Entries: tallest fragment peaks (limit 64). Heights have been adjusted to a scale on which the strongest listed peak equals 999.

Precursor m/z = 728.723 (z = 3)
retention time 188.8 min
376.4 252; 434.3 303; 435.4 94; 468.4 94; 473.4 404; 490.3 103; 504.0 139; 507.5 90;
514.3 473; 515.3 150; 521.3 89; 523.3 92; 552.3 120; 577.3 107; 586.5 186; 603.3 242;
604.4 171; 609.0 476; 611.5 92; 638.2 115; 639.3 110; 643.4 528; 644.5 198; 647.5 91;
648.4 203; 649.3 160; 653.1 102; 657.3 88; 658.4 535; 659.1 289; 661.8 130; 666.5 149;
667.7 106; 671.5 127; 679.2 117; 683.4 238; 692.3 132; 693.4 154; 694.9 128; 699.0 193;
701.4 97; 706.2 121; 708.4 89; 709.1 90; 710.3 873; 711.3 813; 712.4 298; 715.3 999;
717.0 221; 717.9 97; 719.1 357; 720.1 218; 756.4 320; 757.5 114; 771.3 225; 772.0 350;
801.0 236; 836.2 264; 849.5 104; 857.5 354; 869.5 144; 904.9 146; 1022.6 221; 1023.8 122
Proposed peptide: LFDENNDAAILVLLEPIER [0.75]; else anything else [0.25]
Ions assigned:
514.3 y4
515.3 y4 isotope
552.3 b10 2+
609.0 b11 2+
643.4 y5
644.5 y5 isotope
658.4 b12 2+
715.3 b13 2+ or b6-H2O
756.4 y6
757.5 y6 isotope
836.2 b15 2+
869.5 y7
904.9 y16 2+

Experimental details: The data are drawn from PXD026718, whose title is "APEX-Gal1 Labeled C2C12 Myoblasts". In terms of species, the sample is from Mus musculus. Experimental condition: strain: C2C12; material: myoblast cells; treatment: APEX-galectin-1 proximity labeling; extract: streptavidin enrichment of biotinylated proteins. Digestion of the proteins employed trypsin. Data were collected with CID fragmentation on Orbitrap Fusion. Fragments were measured at unit resolution, so match them within 0.5 m/z.